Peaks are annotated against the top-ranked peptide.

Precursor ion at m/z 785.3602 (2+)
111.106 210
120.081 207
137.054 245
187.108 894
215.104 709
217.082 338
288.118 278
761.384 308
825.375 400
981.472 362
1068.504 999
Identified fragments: 825.375 is y7 | 981.472 is y9 | 1068.504 is y10 | 215.104 is b2 | 187.108 is a2 | 217.082 is internal SE | 288.118 is internal SEA
Peptide: DVSEASGVSEM[Oxidation]TVSR
ID confidence: 90%
Also possible: none close
Mods: oxidation on M11
Chemical formula: C61H104N18O28S
Calculated monoisotopic mass: 1568.6988 Da
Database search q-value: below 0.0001
Protein match: Periplasmic binding protein/LacI transcriptional regulator (Pden_1978, A1B3H6)
Residues: 14-28
Taxon: Paracoccus denitrificans
Observed mass: 1568.706 Da
Order not fixed by the main ion series: D1-V2, S3-A5, G7-V8, S9-R15

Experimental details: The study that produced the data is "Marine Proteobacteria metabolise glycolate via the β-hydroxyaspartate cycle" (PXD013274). The material is from Paracoccus denitrificans PD1222. The sample: strain: PD1222; material: cells; time: mid-exponential phase; extract: SDS lysate, tryptic peptides (SP3). The proteins had been digested by trypsin. Instrument of acquisition: Q Exactive.